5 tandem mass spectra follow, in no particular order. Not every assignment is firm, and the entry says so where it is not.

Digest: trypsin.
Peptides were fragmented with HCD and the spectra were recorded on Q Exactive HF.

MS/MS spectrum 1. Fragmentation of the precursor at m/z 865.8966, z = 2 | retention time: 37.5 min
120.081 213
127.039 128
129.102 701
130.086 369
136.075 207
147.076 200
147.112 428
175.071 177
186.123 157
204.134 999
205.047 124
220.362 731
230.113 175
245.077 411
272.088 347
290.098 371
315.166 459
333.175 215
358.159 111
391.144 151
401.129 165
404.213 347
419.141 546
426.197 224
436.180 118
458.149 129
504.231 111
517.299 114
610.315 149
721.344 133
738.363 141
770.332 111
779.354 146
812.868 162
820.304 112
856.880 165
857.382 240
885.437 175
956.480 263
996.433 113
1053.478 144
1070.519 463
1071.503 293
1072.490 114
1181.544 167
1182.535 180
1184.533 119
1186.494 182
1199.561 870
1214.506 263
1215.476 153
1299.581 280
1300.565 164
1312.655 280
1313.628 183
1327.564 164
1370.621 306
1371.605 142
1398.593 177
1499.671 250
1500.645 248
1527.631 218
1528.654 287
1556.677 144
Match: no confident match

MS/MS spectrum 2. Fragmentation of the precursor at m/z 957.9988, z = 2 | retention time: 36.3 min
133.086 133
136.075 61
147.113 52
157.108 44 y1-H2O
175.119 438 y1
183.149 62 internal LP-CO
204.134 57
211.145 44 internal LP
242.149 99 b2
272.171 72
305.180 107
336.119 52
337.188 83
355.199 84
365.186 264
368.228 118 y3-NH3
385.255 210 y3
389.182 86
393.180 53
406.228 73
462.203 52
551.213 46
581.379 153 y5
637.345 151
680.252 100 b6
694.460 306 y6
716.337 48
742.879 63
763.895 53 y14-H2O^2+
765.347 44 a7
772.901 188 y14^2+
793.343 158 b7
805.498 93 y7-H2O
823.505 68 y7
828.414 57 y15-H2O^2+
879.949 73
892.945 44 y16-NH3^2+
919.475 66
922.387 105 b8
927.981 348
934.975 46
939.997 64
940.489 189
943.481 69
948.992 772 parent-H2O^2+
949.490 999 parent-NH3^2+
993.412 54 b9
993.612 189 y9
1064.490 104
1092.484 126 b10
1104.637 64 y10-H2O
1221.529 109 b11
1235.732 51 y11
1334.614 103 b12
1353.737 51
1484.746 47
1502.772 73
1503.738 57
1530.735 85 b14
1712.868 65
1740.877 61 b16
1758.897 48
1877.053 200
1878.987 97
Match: LQEAAELEAVELPVPIR, carrying a potassium ion in place of a proton (+37.956 Da) at an undetermined site (0.90)

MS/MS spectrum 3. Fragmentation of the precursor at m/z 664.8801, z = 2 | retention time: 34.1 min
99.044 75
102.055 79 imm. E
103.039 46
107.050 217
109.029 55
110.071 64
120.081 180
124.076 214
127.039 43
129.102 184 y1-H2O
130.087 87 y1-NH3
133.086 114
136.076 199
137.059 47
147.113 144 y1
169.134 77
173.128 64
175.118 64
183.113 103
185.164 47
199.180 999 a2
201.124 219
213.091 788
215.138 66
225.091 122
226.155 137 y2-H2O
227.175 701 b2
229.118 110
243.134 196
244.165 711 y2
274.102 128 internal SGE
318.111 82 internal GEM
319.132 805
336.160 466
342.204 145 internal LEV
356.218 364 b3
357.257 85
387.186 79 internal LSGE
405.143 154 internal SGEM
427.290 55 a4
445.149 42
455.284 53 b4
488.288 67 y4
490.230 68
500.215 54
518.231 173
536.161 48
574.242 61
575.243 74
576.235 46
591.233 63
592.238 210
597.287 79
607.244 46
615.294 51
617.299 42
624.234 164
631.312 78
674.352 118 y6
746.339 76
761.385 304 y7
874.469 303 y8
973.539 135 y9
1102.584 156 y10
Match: LLEVLSGEMLPK (0.99)
Intensity explained: 47%

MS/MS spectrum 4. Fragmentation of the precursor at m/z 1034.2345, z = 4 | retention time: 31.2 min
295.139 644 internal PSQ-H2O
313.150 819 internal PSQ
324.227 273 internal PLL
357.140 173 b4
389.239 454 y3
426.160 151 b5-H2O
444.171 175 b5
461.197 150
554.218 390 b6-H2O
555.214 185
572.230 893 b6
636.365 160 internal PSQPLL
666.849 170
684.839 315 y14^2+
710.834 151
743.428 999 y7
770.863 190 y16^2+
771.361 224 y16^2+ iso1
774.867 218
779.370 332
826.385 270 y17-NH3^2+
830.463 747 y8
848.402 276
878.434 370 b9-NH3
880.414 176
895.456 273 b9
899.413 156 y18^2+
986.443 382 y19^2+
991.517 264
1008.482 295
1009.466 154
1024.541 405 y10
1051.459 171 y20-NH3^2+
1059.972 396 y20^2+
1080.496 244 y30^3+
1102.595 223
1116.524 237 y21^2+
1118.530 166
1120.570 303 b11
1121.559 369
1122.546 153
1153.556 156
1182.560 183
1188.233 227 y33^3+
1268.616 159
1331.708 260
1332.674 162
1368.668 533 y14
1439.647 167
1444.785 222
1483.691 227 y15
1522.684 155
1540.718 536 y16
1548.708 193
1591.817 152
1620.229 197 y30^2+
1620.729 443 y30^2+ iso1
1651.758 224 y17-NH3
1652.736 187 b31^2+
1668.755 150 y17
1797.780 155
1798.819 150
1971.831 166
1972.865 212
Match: SGDPSQPLLPQHSSLETQLFC[+71.0371]EQGDGGTEGHSPSGILEK (0.40); alternatively something else (0.60)

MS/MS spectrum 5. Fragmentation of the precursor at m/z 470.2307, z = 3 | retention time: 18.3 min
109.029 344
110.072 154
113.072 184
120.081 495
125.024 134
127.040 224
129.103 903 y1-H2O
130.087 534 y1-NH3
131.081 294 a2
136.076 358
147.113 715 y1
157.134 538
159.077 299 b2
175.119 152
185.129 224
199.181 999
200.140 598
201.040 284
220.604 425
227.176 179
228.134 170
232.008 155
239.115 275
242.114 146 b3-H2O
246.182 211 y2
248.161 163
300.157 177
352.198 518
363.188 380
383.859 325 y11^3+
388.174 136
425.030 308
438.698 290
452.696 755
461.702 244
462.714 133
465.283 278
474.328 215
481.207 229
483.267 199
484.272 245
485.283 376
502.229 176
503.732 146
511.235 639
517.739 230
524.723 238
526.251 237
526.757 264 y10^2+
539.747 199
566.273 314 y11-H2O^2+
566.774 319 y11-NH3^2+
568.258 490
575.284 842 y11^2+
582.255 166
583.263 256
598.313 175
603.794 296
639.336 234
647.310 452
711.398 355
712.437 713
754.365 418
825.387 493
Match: ASTPGAAAQIQEVK with a calcium ion in place of two protons (+37.947 Da); the site is not settled (0.40); alternatively something else (0.60)